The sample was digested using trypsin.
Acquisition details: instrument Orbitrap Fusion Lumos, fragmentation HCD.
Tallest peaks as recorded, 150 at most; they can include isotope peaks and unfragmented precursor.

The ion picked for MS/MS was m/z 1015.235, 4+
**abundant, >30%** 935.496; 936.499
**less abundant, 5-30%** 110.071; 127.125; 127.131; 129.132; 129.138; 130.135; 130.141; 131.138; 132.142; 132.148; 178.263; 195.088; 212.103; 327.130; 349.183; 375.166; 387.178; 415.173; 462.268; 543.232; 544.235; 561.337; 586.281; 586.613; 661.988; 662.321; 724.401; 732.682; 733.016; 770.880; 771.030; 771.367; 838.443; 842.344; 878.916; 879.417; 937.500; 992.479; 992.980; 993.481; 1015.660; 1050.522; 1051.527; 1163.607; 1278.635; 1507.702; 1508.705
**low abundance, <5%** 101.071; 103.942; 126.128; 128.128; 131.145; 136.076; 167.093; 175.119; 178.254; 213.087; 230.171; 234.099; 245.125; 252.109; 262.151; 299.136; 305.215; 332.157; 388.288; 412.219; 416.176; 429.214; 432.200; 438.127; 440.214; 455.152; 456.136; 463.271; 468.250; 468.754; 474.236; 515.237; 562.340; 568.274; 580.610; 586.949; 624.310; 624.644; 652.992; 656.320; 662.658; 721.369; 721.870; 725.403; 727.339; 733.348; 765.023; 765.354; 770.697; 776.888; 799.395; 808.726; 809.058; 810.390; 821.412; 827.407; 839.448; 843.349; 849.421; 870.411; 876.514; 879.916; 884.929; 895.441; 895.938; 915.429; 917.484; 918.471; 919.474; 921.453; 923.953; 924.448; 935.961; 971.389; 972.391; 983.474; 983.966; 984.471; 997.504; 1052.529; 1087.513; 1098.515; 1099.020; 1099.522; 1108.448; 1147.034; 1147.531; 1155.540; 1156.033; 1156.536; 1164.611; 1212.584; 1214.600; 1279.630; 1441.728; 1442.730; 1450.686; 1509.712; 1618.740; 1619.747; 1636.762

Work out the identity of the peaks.
175.119 y1, 262.151 y2, 349.183 y3, 462.268 y4, 561.337 y5, 724.401 y6, 838.443 y7, 935.496 y8, 468.250 y8++, 1050.522 y9, 1163.607 y10, 1278.635 y11, 1450.686 y13, 1507.702 y14, 195.088 b2, 252.109 b3, 415.173 b4, 543.232 b5, 842.344 b8, 971.389 b9, 1108.448 b10, 770.880 b11++, 878.916 b13++, 586.281 b13+++, 992.479 b15++, 661.988 b15+++, 1098.515 b17++, 732.682 b17+++, 1155.540 b18++, 770.697 b18+++, 245.125 y2-NH3, 332.157 y3-NH3, 917.484 y8-H2O, 918.471 y8-NH3, 1618.740 y15-NH3, 234.099 b3-H2O, 983.474 b15-H2O++, 983.966 b15-NH3++, 1147.034 b18-NH3++, 167.093 a2, 387.178 a4, 515.237 a5, 212.103 internal-NP, 213.087 internal-PD, 327.130 internal-NPD, 375.166 internal-PNY, 440.214 internal-DLNP, 474.236 internal-PNYV, 568.274 internal-PDNLQ, 101.071 immonium Q, 110.071 immonium H, 136.076 immonium Y, 305.215 intact tag, 126.128 tag reporter, 127.125 tag reporter, 127.131 tag reporter, 128.128 tag reporter, 129.132 tag reporter, 129.138 tag reporter, 130.135 tag reporter, 130.141 tag reporter, 131.138 tag reporter, 131.145 tag reporter, 132.142 tag reporter, 132.148 tag reporter, 416.176 b4 13C, 463.271 y4 13C, 468.754 y8++ 13C, 544.235 b5 13C, 562.340 y5 13C, 586.613 b13+++ 13C, 586.949 b13+++ 13C2, 662.321 b15+++ 13C, 662.658 b15+++ 13C2, 725.403 y6 13C, 733.016 b17+++ 13C, 733.348 b17+++ 13C2, 771.030 b18+++ 13C, 771.367 b18+++ 13C2, 839.448 y7 13C, 843.349 b8 13C, 879.417 b13++ 13C, 879.916 b13++ 13C2, 919.474 y8-NH3 13C, 936.499 y8 13C, 937.500 y8 13C2, 972.391 b9 13C, 984.471 b15-NH3++ 13C, 992.980 b15++ 13C, 993.481 b15++ 13C2, 1051.527 y9 13C, 1052.529 y9 13C2, 1099.020 b17++ 13C, 1099.522 b17++ 13C2, 1147.531 b18-NH3++ 13C, 1156.033 b18++ 13C, 1156.536 b18++ 13C2, 1164.611 y10 13C, 1279.630 y11 13C, 1508.705 y14 13C, 1509.712 y14 13C2, 1619.747 y15-NH3 13C

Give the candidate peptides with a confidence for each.
1) HGGYQPSDEHK(+304.21)TDLNPDNLQGGDDLDPNYVLSSR, secure, 99%

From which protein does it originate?
Creatine kinase B-type (Ckb, Q04447), residues 97 to 130.